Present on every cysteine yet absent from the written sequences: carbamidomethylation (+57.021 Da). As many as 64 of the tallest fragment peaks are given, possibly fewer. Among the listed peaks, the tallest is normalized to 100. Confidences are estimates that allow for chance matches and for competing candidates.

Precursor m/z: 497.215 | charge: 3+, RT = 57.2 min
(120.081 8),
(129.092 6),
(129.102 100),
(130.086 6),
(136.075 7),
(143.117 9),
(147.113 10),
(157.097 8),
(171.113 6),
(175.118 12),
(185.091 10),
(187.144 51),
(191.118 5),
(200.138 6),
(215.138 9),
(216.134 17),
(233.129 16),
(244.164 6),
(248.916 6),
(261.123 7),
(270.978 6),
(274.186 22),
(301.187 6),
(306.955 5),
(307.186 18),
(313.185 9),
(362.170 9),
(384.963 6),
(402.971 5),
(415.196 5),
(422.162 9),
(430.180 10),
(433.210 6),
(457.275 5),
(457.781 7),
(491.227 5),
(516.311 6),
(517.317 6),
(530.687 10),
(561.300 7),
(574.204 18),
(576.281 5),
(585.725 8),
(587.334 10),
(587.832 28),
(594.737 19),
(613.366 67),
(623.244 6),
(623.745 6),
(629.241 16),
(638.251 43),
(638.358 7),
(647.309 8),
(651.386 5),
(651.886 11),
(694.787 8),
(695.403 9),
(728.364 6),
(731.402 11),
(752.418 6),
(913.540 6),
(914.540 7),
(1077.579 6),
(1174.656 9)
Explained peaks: y1-H2O 129.102 | y1-NH3 130.086 | imm(Y) 136.075 | y1 147.113 | a2 187.144 | b2 215.138 | y2 244.164 | y3 301.187 | y4-NH3 415.196 | y6 576.281 | y11-H2O^2 585.725 | y11^2 594.737 | y12-H2O^2 629.241 | y12^2 638.251 | y7 647.309 | y13^2 694.787
Rank 1: TLSPNYEAGSMGPK with a calcium ion in place of two protons (+37.947 Da) (unlocalised), 90%
From protein: Glucose-6-phosphate 1-dehydrogenase (zwf, A0ABN3ZDJ3)

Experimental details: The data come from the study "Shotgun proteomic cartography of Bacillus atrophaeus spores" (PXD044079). Organism(s): Bacillus atrophaeus ATCC 9372. Sample details: strain: ATCC 9372; material: spores; extract: SDS-PAGE single band, trypsin digest. Digestion enzyme: trypsin. The spectra were recorded on Q Exactive HF.